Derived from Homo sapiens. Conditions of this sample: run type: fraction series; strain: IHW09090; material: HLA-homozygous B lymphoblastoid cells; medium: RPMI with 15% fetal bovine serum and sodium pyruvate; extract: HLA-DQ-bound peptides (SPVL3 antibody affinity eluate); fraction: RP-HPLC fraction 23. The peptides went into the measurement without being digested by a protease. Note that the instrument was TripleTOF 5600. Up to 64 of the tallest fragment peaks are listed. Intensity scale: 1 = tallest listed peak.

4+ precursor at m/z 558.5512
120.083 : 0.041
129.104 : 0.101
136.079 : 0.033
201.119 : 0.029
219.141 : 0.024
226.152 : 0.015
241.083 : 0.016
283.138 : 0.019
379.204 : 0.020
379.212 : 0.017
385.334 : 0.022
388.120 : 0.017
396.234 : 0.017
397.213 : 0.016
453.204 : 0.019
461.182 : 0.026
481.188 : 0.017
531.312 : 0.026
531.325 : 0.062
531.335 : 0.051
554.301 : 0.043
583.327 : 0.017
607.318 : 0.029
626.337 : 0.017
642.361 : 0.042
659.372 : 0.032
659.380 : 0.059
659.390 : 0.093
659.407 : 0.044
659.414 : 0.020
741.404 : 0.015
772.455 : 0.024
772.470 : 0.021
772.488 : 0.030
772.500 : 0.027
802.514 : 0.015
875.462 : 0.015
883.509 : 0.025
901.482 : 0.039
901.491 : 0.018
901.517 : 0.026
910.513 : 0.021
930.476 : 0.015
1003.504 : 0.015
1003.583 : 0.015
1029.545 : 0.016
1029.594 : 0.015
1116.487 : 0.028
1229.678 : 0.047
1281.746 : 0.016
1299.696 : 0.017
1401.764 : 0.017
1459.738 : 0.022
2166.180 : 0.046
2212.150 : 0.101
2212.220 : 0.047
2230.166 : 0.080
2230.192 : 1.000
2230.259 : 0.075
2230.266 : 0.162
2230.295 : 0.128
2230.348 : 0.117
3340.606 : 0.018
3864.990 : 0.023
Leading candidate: EEM(ox)RKLQATVQELQKRLD
Match probability: 90%
Runners-up: none found
Elemental formula: C93H163N29O32S | Theoretical neutral mass: 2230.1740 Da | Matched intensity: 12% | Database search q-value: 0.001 | Neutral mass: 2230.176 Da | Residues the ladder does not order: E1-A8, T9-Q11, K15-D18
Identified fragments: 531.325 = y4; 659.380 = y5; 1229.678 = y10; 554.301 = parent-NH3⁴⁺; 642.361 = y5-NH3; 901.517 = y7; 883.509 = y7-H2O; 1459.738 = b12; 772.470 = y6; 388.120 = b3-H2O; 241.083 = b2-H2O